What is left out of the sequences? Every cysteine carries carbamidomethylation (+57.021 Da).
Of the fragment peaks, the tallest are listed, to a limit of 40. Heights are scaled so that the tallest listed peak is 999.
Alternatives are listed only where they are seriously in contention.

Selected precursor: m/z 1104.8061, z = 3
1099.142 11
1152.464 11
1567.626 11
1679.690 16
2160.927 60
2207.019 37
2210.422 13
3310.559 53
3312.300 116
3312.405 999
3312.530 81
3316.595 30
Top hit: VTDASQNTDGYPGGGNVIGYDNN(deam)GNM(ox)TSHPDK
Confidence in the match: 0.40
Not ruled out: VTDASQNTDGYPGGGNVIGYDN(deam)NGNM(ox)TSHPDK 0.10; VTDASQNTDGYPGGGNVIGYDNNGN(deam)M(ox)TSHPDK 0.10; something else 0.40
Measured neutral mass: 3311.396 Da
Peaks accounted for, taking the likeliest candidate:
- 3312.405: parent
- 2160.927: y21
- 1679.690: y15
- 1099.142: parent-NH3³⁺
- 1152.464: b11

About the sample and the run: This sample is of Chryseobacterium nematophagum origin. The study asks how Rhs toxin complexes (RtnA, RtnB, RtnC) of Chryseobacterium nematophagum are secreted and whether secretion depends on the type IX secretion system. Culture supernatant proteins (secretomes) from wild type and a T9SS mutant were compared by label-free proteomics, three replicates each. Sample details: material: culture supernatant (secreted proteins); genotype: wild type; time: overnight culture; extract: TCA precipitation. The protein sample was treated with trypsin for digestion. The measurements were made on timsTOF HT.